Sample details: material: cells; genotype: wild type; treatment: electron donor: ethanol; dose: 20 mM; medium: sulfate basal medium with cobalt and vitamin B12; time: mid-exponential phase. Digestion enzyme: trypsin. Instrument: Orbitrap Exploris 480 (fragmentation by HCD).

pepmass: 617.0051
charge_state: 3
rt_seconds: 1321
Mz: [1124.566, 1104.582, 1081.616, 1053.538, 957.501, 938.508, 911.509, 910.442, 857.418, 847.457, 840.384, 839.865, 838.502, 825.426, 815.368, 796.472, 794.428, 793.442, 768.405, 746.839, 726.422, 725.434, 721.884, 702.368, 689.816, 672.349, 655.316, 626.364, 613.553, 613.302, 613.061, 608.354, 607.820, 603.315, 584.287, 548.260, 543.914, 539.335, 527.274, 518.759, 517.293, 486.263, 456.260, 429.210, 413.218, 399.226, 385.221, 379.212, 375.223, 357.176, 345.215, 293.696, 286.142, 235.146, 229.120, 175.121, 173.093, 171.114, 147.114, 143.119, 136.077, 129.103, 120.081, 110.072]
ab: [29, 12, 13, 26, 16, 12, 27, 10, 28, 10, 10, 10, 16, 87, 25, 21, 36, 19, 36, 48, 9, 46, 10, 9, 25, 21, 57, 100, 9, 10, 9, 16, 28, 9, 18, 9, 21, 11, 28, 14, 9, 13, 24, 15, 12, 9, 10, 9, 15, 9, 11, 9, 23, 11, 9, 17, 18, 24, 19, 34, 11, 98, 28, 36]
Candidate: RPNTDALGLDAVGIAHTK [very strong]
Modifications: none | Formula: C79H133N25O26 | Precursor error: +4.4 ppm | Explained intensity: 60% | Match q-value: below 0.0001 | From protein: Mercuric reductase (C3Y92_04515, A0A4P6HHE5) | Position in protein: 274-291 | Precursor neutral mass: 1847.993 Da | Order taken from the database: R1-D5, G13-I14, H16-T17
Annotated peaks: 626.364 = y6 | 129.103 = y1-H2O | 825.426 = b8 | 655.316 = b6 | 725.434 = y7 | 768.405 = b7 | 110.072 = imm. H | 143.119 = int(LG-CO) | 1124.566 = b11 | 527.274 = b10++ | 911.509 = y9 | 1053.538 = b10 | 456.260 = y4 | 171.114 = int(LG) | 286.142 = int(GLD) | 796.472 = y8 | 147.114 = y1 | 584.287 = b5 | 608.354 = y6-H2O | 518.759 = b10-NH3++ | 1081.616 = y11 | 938.508 = b9 | 413.218 = b8++ | 385.221 = y3 | 603.315 = b12-H2O++ | 357.176 = int(DALG) | 229.120 = int(LD) | 379.212 = int(GIAH) | 399.226 = int(LGLD)